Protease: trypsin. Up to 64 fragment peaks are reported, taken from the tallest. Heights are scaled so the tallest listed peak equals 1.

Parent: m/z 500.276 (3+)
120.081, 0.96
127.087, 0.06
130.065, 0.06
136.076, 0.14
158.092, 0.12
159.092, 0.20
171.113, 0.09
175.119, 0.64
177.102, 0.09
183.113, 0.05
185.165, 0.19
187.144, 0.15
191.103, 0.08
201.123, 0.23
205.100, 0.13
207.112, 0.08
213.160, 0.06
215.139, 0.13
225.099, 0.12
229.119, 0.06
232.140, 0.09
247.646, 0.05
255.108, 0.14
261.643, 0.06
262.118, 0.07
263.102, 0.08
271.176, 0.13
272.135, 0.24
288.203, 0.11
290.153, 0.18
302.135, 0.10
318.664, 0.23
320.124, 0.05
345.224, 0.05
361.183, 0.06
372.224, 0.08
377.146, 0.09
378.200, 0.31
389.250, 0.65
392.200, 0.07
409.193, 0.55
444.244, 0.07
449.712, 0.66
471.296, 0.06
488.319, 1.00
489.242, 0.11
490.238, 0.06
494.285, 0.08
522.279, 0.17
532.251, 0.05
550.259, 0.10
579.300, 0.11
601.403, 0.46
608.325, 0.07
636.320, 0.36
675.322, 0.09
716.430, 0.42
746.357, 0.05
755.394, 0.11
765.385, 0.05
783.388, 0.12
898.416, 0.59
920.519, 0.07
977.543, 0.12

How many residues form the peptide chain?
It contains 13 residues.

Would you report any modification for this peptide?
None.

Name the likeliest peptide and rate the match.
DRHLGGFDIVTLR
Probability: 99%

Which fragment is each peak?
y4 at 488.319, F immonium at 120.081, b8++ at 449.712, y3 at 389.250, y1 at 175.119, b8 at 898.416, b3 at 409.193, y5 at 601.403, y6 at 716.430, b6 at 636.320, b2 at 272.135, int. VT at 201.123, b6++ at 318.664, int. IV-CO at 185.165, b5++ at 290.153, b4 at 522.279, int. TL-CO at 187.144, b2-NH3 at 255.108, b3++ at 205.100, y2-NH3 at 271.176, int. TL at 215.139, b7 at 783.388, y1-NH3 at 158.092, y9 at 977.543, y2 at 288.203, a7 at 755.394, b5 at 579.300, int. LG at 171.113, int. GGFD at 377.146, int. FD at 263.102, y3-NH3 at 372.224, a4 at 494.285, y8 at 920.519, a6 at 608.325, b7++ at 392.200, int. GGF at 262.118, b4++ at 261.643, y4-NH3 at 471.296, int. IV at 213.160, int. DI at 229.119, int. GFD at 320.124, int. VT-H2O at 183.113, b7-H2O at 765.385
Probable co-eluting peptide: HSPLDLSAWQEGR, charge 3, m/z 499.25; its peaks: b2 at 225.099, y2 at 232.140, y3 at 361.183, y4 at 489.242, b5 at 550.259, y5 at 675.322, y6 at 746.357